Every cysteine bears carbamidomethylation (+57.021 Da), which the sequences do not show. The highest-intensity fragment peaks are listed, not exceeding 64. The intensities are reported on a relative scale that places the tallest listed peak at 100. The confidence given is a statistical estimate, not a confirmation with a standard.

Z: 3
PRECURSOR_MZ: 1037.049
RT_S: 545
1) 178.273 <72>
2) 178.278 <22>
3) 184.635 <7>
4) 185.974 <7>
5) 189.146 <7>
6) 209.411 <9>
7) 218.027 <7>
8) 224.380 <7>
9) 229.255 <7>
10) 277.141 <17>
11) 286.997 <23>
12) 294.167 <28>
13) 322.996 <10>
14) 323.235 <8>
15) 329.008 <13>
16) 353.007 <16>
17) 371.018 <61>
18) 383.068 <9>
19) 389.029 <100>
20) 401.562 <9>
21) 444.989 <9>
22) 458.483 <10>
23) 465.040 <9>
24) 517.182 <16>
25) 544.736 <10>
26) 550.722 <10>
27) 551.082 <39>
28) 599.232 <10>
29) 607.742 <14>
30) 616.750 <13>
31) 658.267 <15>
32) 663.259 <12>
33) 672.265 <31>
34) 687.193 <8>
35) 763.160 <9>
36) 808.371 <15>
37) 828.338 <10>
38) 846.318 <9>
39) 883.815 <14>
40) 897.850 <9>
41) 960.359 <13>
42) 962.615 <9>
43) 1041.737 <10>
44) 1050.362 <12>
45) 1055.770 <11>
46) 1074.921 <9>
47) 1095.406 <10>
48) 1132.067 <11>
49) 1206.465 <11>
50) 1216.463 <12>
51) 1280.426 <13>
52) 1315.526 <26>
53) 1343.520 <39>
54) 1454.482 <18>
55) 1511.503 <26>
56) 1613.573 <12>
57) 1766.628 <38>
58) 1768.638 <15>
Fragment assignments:
- 517.18: y5+
- 846.32: y9+
- 960.36: y11+ +GG
- 1280.43: y13+ +CC
- 1454.48: y15+ +SS
- 1511.50: y16+ +G
- 1766.63: y19+ +PSA
- 883.82: y19++
- 294.17: b2+ +HR
- 808.37: b7+
- 1343.52: b11+
- 672.27: b11++
- 828.34: b15++
- 277.14: b2-NH3+
- 599.23: b10-H2O++
- 663.26: b11-H2O++
- 1095.41: b20-NH3++
- 1315.53: a11+
Putative IDs: {"HRPQSSDCCSQPSAGSSCCGGGSGQHSGGC": "high, 90%"}
Modifications: only the fixed ones
Monoisotopic mass: 3108.1345 Da
Bonds covered: 9 of 29
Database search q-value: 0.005
Precursor neutral mass: 3108.125 Da
Termini: one end was not made by the enzyme

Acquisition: Digestion protease: trypsin. Mass spectrometer used: Orbitrap Fusion Lumos.